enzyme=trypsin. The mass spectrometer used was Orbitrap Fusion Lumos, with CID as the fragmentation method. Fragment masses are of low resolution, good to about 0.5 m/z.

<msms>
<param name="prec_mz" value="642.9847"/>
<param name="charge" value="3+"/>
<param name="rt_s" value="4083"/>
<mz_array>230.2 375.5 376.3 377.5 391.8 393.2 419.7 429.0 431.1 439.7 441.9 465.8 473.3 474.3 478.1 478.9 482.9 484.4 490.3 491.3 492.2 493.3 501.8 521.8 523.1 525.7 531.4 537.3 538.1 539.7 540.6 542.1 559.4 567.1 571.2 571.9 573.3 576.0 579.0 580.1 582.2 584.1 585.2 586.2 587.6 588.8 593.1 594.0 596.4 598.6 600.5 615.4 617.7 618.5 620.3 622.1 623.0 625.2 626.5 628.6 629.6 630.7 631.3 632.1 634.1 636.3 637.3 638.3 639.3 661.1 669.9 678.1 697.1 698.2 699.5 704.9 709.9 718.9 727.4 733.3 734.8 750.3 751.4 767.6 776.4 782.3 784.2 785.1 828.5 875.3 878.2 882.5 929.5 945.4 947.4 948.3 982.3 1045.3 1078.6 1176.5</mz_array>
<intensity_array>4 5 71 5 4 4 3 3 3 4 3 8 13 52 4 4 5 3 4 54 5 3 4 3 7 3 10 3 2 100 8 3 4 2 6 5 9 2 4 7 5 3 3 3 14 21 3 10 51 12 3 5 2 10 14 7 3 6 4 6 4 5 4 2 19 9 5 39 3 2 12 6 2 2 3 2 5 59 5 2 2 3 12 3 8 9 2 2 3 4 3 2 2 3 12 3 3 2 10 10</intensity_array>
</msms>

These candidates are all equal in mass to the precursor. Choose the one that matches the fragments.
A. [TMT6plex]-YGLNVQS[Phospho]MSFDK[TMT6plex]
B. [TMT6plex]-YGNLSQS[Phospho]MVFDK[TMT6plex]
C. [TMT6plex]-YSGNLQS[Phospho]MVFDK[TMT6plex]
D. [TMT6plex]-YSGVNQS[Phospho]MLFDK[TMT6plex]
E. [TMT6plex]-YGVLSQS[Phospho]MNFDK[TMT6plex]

D; [TMT6plex]-YSGVNQS[Phospho]MLFDK[TMT6plex].

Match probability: 0.98
Matched peaks: 376.3 is y1 +K[TMT6plex], 491.3 is y2 +D, 638.3 is y3 +F, 751.4 is y4 +L, 882.5 is y5 +M, 393.2 is b1 +[TMT6plex]-Y, 537.3 is b3 +SG, 750.3 is b5 +VN, 1176.5 is b8 +QS[Phospho]M, 588.8 is b8^2+, 718.9 is b10^2+ +LF, 776.4 is b11^2+ +D, 473.3 is y2-18, 620.3 is y3-18, 947.4 is b7-98, 474.3 is b7-98^2+, 539.7 is b8-98^2+, 596.4 is b9-98^2+, 669.9 is b10-98^2+, 636.3 is b4 or b9-18^2+, 492.2 is y2 13C, 639.3 is y3 13C, 948.3 is b7-98 13C